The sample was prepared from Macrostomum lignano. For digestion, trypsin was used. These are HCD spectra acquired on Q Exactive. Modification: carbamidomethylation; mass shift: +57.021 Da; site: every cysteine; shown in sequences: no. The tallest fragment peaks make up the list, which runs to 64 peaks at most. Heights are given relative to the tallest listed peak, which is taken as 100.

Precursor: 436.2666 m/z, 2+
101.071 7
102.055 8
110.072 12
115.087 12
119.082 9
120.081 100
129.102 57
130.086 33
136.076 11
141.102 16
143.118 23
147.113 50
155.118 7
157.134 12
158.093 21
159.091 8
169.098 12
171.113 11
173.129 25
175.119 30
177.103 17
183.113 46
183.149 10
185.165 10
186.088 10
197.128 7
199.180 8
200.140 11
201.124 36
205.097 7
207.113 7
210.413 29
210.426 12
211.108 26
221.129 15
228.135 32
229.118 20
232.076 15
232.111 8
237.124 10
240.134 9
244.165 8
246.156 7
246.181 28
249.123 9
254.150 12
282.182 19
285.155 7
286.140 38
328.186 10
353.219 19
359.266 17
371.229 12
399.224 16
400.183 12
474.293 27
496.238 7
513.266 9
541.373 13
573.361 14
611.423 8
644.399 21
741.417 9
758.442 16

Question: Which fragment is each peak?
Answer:
147.113 → y1
246.181 → y2
359.266 → y3
474.293 → y4
573.361 → y5
644.399 → y6
758.442 → y7
228.135 → b2
513.266 → b5
129.102 → y1-18
130.086 → y1-17
741.417 → y7-17
211.108 → b2-17
496.238 → b5-17
200.140 → a2
285.155 → internal NAV
286.140 → internal AVD
328.186 → internal VDL
399.224 → internal AVDL
400.183 → internal NAVD

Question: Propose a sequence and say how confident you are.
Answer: LNAVDLVK
ID confidence: 99%
Other candidates: none found